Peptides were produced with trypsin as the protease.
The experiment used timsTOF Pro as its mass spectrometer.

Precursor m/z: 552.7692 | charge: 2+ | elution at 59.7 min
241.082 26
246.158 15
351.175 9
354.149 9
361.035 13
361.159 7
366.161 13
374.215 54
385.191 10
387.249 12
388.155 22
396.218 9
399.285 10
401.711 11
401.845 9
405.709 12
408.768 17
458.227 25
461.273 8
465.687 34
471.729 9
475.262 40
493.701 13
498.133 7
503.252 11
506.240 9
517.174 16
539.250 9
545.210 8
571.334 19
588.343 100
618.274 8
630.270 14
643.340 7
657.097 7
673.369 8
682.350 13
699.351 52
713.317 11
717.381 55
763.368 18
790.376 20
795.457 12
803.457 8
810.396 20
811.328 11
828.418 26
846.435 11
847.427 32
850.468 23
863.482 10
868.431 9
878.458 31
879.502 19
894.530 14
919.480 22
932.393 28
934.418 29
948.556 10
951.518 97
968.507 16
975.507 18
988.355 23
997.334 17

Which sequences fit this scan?
(-17.03)-QFEELTQAR [0.99]

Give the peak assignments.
{"246.158": "y2+", "374.215": "y3+", "388.155": "b3+", "458.227": "y4-NH3+", "475.262": "y4+", "588.343": "y5+", "630.270": "b5+", "713.317": "b6-H2O+", "717.381": "y6+", "828.418": "y7-H2O+", "846.435": "y7+", "975.507": "y8-H2O+"}

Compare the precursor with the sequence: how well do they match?
The m/z should be 552.7696 in theory, so the error is -0.8 ppm.

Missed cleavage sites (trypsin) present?
No missed sites.

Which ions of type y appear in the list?
y2, y3, y4, y5, y6 and y7.

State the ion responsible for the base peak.
At m/z 588.343 the ion is y5+, which denotes the last 5 residues (LTQAR), charge 1+.